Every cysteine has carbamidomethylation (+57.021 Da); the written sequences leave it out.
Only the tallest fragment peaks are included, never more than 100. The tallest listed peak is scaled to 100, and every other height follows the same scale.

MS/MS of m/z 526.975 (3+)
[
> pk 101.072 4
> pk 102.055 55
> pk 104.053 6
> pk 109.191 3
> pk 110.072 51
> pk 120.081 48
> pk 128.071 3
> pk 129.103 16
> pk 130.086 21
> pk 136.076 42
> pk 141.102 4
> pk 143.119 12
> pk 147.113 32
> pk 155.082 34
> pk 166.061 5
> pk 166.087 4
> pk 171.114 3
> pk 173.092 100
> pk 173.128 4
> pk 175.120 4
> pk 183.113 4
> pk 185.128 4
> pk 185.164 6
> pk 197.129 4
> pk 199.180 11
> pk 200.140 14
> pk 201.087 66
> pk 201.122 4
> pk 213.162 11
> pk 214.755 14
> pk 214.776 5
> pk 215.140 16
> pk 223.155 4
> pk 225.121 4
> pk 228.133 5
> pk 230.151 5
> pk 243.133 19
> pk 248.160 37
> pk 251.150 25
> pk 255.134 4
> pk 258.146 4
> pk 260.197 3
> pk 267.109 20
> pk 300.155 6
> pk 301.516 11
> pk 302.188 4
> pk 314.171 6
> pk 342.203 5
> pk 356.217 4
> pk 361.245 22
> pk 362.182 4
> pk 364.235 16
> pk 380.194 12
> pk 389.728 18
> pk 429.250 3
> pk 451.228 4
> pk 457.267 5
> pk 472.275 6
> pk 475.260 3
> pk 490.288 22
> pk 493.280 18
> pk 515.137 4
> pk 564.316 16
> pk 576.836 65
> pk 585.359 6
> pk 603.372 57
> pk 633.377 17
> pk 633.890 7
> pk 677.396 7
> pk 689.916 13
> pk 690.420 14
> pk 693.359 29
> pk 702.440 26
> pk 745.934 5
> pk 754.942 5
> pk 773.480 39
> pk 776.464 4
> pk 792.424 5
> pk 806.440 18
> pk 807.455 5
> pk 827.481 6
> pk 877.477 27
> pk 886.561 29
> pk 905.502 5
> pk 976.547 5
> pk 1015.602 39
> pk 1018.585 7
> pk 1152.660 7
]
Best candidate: AEILHEIAVLELTK
Estimated confidence: high, 99%
Mods: none | Formula: C72H123N17O22 | Calculated mass: 1577.9029 Da | Cleavages seen: 12 of 13 | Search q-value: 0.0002
Peaks accounted for:
| m/z | ion |
|---|---|
| 102.055 | E immonium |
| 110.072 | H immonium |
| 129.103 | y1-H2O |
| 130.086 | y1-NH3 |
| 143.119 | internal AV-CO |
| 147.113 | y1 |
| 171.114 | internal AV |
| 173.092 | a2 |
| 185.128 | internal IA |
| 185.164 | internal VL-CO |
| 197.129 | internal LT-H2O |
| 201.087 | b2 |
| 213.162 | internal VL |
| 215.140 | internal LT |
| 223.155 | internal LH-CO |
| 225.121 | internal EI-H2O |
| 230.151 | y2-H2O |
| 243.133 | internal EI |
| 248.160 | y2 |
| 251.150 | internal LH |
| 267.109 | internal HE |
| 302.188 | y5++ |
| 314.171 | b3 |
| 342.203 | internal VLE |
| 356.217 | internal EIL |
| 361.245 | y3 |
| 362.182 | internal LHE-H2O |
| 364.235 | internal ILH |
| 380.194 | internal LHE |
| 451.228 | internal HEIA |
| 457.267 | internal LELT |
| 472.275 | y4-H2O |
| 490.288 | y4 |
| 493.280 | internal EILH |
| 564.316 | b5 |
| 576.836 | y10++ |
| 585.359 | y5-H2O |
| 603.372 | y5 |
| 633.377 | y11++ |
| 689.916 | y12++ |
| 690.420 | y12++ 13C |
| 693.359 | b6 |
| 702.440 | y6 |
| 745.934 | y13-NH3++ |
| 773.480 | y7 |
| 806.440 | b7 |
| 877.477 | b8 |
| 886.561 | y8 |
| 976.547 | b9 |
| 1015.602 | y9 |
| 1152.660 | y10 |

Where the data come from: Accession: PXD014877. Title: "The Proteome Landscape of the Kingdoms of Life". Experimental condition: organism: Gallus gallus; fraction: high-pH fraction 7. Digestion of the proteins employed trypsin. Acquisition: HCD on Q Exactive.